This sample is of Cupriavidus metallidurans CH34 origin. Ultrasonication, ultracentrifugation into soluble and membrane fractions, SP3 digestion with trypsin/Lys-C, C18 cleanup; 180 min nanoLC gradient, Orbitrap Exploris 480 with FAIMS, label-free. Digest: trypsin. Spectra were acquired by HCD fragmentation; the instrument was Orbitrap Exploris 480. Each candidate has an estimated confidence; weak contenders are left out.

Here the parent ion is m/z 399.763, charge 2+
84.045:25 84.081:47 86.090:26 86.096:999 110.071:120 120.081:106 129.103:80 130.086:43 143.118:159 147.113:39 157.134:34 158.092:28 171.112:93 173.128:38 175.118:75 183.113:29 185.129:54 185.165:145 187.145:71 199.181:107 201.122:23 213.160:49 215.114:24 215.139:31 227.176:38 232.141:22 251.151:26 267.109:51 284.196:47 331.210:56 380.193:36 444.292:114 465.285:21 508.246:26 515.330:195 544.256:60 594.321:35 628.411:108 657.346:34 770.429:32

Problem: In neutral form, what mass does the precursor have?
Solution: Neutral mass = 2 × (m/z − 1.00728) = 797.511 Da.

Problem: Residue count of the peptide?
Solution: Its length is 8 residues.

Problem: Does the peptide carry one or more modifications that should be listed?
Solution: Negative.

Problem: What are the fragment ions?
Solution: immonium L/I 86.096, y(5) 515.330, a(2) 143.118, LV-CO internal 185.165, y(4) 444.292, y(6) 628.411, LL-CO internal 199.181, b(2) 171.112, y(1) 175.118, y(3) 331.210, LA internal 185.129, LV internal 213.160, b(3) 284.196, LL internal 227.176, LA-CO internal 157.134, y(1)-NH3 158.092, y(2)-NH3 215.114, y(2) 232.141

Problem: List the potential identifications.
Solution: GLLALVGR - almost certain, 99%

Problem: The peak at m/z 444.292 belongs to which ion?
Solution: The ion observed at m/z 444.292 is y(4). It represents the last 4 residues (LVGR), charge 1+.